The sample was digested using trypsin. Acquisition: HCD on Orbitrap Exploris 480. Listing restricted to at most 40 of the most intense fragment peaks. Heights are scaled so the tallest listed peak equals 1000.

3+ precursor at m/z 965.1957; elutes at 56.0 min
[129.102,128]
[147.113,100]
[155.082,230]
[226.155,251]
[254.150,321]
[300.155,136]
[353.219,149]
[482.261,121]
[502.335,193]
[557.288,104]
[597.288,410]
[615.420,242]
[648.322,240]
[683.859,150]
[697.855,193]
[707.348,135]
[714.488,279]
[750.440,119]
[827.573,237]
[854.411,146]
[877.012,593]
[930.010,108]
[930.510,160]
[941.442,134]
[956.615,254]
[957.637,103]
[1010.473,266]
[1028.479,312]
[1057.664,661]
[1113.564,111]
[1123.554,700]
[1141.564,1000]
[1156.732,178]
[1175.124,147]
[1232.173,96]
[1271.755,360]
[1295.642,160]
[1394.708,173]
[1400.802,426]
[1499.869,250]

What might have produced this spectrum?
IAGAQHEFSSLPGVVEDVTEIVLNLKK, probability 99%

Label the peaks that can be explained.
ion	m/z
b11	1141.56
b11-H2O	1123.55
y9	1057.66
y16^2	877.01
y12	1400.80
PGVVED internal	597.29
y11	1271.76
PGV internal	254.15
b10	1028.48
y6	714.49
b10-H2O	1010.47
y8	956.62
y13	1499.87
y5	615.42
b13^2	648.32
y7	827.57
PG internal	155.08
y4	502.34
b14^2	697.86
y10	1156.73
b14	1394.71
b13	1295.64
PGVV internal	353.22
b8	854.41
b7	707.35
b9	941.44
y1-H2O	129.10
PGVVE internal	482.26
y13^2	750.44
a11	1113.56
y1	147.11

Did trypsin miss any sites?
1, located after K26.

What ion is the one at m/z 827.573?
Identity of m/z 827.573: y7 - the last 7 residues (IVLNLKK), charge 1+.

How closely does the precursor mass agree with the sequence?
A theoretical m/z of 965.1938 puts the error at +1.9 ppm.